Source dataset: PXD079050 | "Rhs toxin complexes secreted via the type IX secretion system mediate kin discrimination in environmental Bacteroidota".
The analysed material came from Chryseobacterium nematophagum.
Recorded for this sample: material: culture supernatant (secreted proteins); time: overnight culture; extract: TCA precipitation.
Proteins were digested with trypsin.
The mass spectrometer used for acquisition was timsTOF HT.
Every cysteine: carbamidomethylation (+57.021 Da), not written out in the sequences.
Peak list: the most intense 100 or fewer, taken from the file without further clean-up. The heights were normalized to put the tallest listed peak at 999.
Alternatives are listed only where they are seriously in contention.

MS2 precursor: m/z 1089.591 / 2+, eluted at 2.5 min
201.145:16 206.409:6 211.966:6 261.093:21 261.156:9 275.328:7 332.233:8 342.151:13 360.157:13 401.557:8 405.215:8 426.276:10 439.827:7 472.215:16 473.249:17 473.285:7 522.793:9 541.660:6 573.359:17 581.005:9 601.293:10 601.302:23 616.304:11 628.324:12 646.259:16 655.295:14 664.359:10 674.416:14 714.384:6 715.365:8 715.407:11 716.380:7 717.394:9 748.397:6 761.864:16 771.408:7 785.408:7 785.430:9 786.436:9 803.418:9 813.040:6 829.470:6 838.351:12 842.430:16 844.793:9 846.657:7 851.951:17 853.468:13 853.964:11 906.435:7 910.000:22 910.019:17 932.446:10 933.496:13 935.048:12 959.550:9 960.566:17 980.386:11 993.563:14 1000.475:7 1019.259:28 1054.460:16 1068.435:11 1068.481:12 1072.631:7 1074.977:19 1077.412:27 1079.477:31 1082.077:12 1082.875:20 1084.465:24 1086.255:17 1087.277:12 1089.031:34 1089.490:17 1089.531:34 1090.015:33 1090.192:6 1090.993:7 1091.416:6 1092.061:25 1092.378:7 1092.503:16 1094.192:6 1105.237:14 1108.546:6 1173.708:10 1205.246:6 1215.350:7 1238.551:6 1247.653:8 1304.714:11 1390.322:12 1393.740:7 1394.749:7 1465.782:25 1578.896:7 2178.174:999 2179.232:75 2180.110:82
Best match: MEVIQIAGYTLEEKIEIAK
Reliability: 90%
Not ruled out: none found
PTMs: none; Explained intensity: 51%; Bonds covered: 10 of 18; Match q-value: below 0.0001; From protein: Lon protease (lon, A0A3M7LEK1); Organism: Chryseobacterium nematophagum; Order not shown by the fragments: M1-E2, Y9-T10, E12-K14, I15-K19
Peak identities:
261.093 → b2
342.151 → b3-H2O
360.157 → b3
473.249 → b4
573.359 → y5
601.302 → b5
714.384 → b6
785.430 → b7
786.436 → b7 iso1
803.418 → b14++
842.430 → b8
853.468 → y15++
853.964 → y15++ iso1
910.019 → y16++
959.550 → y8
1072.631 → y9
1393.740 → y12
1394.749 → y12 iso1
2178.174 → precursor